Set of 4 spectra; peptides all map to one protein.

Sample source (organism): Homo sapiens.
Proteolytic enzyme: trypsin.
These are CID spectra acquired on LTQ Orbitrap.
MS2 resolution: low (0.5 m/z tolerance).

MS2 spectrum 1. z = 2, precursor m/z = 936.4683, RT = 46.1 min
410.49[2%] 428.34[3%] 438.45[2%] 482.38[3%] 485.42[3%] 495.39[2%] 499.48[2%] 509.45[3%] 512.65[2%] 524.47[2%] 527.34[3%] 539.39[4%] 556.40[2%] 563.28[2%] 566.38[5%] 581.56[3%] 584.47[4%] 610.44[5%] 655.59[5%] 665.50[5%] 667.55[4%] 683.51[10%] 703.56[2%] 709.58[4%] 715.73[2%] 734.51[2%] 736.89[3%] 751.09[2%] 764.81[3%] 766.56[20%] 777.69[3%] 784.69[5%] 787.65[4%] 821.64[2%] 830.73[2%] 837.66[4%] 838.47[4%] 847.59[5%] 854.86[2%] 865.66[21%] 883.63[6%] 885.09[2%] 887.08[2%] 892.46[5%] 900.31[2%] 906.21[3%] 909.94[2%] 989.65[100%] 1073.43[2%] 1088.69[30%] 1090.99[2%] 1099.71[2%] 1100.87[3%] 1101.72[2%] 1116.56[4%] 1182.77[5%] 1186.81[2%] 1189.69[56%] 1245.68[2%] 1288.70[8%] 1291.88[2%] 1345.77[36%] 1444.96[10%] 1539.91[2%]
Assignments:
mz,ion
563.28,y4
989.65,y8
1088.69,y9 +V
1189.69,y10 +T
1345.77,y12 +GV
1444.96,y13 +V
787.65,y14(2+) +E
428.34,b5
527.34,b6 +V
584.47,b7 +G
683.51,b8 +V
784.69,b9 +T
883.63,b10 +V
1539.91,b16
509.45,b6-H2O
566.38,b7-H2O
665.50,b8-H2O
766.56,b9-H2O
865.66,b10-H2O
1291.88,b14-H2O
499.48,a6
556.40,a7
655.59,a8
First choice: AGVAEVGVTVPDTITEWK [99%]

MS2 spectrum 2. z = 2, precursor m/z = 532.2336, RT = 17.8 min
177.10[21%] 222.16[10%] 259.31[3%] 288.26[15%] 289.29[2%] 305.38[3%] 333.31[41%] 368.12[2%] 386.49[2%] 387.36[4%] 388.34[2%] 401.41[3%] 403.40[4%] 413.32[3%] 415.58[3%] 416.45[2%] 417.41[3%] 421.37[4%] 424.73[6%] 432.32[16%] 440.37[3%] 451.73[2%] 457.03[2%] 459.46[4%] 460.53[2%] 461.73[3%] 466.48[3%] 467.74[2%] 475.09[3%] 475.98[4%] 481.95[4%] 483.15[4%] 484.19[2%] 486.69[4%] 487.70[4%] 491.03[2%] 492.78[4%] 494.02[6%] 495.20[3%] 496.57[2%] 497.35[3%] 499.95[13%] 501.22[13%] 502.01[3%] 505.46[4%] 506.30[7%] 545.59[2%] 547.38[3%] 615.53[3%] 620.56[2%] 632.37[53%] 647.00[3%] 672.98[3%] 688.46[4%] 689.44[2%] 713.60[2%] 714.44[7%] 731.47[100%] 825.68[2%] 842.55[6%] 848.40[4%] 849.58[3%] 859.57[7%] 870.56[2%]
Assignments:
mz,ion
289.29,y2 +NR
403.40,y3 +N
632.37,y5 +DN
731.47,y6 +V
859.57,y7 +Q
333.31,b2 +(cam)-FQ
432.32,b3 +V
547.38,b4 +D
714.44,y6-NH3
177.10,a1
First choice: (cam)-FQVDNNNR [90%]

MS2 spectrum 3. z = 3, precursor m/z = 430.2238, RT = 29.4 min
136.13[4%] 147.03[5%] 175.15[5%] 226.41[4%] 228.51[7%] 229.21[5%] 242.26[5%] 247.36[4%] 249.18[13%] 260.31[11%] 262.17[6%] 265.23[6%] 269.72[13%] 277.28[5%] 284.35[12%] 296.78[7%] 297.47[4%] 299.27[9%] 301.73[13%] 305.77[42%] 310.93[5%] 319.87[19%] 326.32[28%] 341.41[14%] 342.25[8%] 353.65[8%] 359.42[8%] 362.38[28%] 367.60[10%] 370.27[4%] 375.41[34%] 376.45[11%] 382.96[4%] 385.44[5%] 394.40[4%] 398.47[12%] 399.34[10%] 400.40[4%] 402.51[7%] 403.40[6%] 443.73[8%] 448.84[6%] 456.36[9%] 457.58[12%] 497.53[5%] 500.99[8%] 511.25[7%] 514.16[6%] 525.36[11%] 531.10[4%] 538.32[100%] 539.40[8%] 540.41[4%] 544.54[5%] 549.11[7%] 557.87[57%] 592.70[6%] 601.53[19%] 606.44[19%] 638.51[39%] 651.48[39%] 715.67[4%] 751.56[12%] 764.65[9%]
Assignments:
mz,ion
262.17,y2 +DK
375.41,y3 +L
538.32,y4 +Y
269.72,y4(2+)
651.48,y5 +I
326.32,y5(2+)
764.65,y6 +L
382.96,y6(2+)
500.99,y8(2+) +HV
557.87,y9(2+) +N
601.53,y10(2+) +S
175.15,b2 +SS
525.36,b5 +NHV
638.51,b6 +L
319.87,b6(2+)
751.56,b7 +I
367.60,b7-H2O(2+)
136.13,immonium Y
539.40,y4 iso1
First choice: SSNHVLIYLDK [99%]

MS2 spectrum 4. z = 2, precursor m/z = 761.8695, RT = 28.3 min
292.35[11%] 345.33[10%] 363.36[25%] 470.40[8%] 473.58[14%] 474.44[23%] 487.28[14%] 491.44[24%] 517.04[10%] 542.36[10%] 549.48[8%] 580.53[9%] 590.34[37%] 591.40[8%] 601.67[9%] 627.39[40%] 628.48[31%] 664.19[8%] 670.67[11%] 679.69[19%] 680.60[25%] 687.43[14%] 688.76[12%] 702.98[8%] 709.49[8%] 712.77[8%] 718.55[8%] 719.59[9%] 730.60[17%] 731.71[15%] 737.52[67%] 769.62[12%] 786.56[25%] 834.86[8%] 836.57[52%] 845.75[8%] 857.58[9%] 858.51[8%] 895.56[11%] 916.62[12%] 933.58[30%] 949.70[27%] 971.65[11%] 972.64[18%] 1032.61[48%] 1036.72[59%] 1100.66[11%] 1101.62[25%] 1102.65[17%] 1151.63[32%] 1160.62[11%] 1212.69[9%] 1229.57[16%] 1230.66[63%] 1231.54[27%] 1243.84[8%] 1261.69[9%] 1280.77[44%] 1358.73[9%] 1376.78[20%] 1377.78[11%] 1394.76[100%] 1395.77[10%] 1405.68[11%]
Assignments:
mz,ion
363.36,y3 +TDK
491.44,y4 +Q
590.34,y5 +V
737.52,y6 +F
836.57,y7 +V
949.70,y8 +L
1036.72,y9 +S
1151.63,y10 +D
1280.77,y11 +E
1394.76,y12 +N
487.28,b4
687.43,b6 +SL
786.56,b7 +V
933.58,b8 +F
1032.61,b9 +V
517.04,b9(2+)
1160.62,b10 +Q
1261.69,b11 +T
1376.78,b12 +D
345.33,y3-H2O
470.40,b4-NH3
916.62,b8-NH3
1243.84,b11-H2O
1358.73,b12-H2O
591.40,y5 iso1
1395.77,y12 iso1
First choice: KNEDSLVFVQTDK [99%]

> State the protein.
Alpha-2-macroglobulin (A2M, P01023).

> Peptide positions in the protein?
KNEDSLVFVQTDK (123-135), AGVAEVGVTVPDTITEWK (749-766), FQVDNNNR (1290-1297), SSNHVLIYLDK (1411-1421).

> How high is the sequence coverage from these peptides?
50 of its 1474 residues (3%).